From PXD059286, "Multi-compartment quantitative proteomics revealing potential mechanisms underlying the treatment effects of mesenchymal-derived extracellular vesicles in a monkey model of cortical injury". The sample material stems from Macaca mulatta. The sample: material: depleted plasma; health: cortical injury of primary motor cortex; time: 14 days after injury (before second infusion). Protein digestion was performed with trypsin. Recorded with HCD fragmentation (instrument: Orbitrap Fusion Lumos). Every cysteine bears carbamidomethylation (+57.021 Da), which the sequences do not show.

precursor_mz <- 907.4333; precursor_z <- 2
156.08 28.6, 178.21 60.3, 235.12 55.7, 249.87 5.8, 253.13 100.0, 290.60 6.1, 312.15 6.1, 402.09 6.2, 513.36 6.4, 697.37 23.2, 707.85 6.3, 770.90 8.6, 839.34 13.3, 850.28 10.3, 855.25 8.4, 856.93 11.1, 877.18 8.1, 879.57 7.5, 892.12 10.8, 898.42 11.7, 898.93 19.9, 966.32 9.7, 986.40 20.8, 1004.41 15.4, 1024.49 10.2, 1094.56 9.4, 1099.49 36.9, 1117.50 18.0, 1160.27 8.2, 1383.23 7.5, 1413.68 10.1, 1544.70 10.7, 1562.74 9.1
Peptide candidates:
1. EPQDSYHFLPFSLPH (prob. 90%)
Chemical formula: C86H116N20O24
Monoisotopic mass: 1812.8471 Da
Precursor error: +2.7 ppm
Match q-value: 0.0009
Source protein: Clusterin (CLU, A0A5F7ZJ02)
Protein's organism: Macaca mulatta
Assignments: {"y1": 156.08, "y2-H2O": 235.12, "y2": 253.13, "y6": 697.37, "parent-H2O²⁺": 898.42, "parent-H2O²⁺ isotope": 898.93, "b8-H2O": 986.40, "b8": 1004.41, "b9-H2O": 1099.49, "b9": 1117.50, "b13-NH3": 1544.70}